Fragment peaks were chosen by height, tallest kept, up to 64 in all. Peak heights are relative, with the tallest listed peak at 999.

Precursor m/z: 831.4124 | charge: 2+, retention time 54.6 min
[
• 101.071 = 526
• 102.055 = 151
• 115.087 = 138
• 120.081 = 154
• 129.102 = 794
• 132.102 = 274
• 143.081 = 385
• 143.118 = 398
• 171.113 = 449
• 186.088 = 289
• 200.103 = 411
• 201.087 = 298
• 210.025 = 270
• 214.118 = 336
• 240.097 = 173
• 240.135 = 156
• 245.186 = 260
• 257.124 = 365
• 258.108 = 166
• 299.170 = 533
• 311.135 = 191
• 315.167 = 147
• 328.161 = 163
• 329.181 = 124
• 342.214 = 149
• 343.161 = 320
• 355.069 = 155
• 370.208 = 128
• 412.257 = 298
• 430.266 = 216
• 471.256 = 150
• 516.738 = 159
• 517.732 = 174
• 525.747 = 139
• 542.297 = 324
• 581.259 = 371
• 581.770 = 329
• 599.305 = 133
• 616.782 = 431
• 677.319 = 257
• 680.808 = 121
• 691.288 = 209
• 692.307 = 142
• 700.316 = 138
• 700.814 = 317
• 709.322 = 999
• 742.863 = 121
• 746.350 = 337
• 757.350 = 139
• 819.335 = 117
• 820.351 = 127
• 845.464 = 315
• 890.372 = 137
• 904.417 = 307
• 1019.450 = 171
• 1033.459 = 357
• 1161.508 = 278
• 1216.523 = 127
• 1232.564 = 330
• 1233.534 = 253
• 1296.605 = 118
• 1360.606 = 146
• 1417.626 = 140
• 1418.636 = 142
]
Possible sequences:
  AAAEKAGM(ox)SAEQAQGLL - 0.99
Monoisotopic mass: 1660.8090 Da | Cleavages seen: 13 of 16 | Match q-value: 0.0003 | Protein's organism: Homo sapiens | Neutral mass: 1660.810 Da | Order not fixed by the main ion series: G7-M8, S9-A10
Fragment annotation: 132.102 y1; 245.186 y2; 430.266 y4; 143.081 b2; 214.118 b3; 343.161 b4; 471.256 b5; 542.297 b6; 746.350 b8; 904.417 b10; 1033.459 b11; 1161.508 b12; 581.259 b12^2+; 1232.564 b13; 616.782 b13^2+; 1360.606 b14; 680.808 b14^2+; 1417.626 b15; 709.322 b15^2+; 412.257 y4-H2O; 700.316 b15-H2O^2+; 700.814 b15-NH3^2+; 757.350 b16-NH3^2+; 115.087 a2; 315.167 a4; 143.118 int GL-CO; 171.113 int GL; 186.088 int QG; 200.103 int QA; 201.087 int AE; 240.097 int EQ-H2O; 257.124 int AQG; 258.108 int EQ; 299.170 int QGL; 328.161 int QAQ; 329.181 int AEK; 370.208 int AQGL; 101.071 imm(Q); 102.055 imm(E); 1418.636 b15 M+1

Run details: Organism: Homo sapiens. Protease: chymotrypsin. Instrument = Q Exactive Plus; fragmentation = HCD.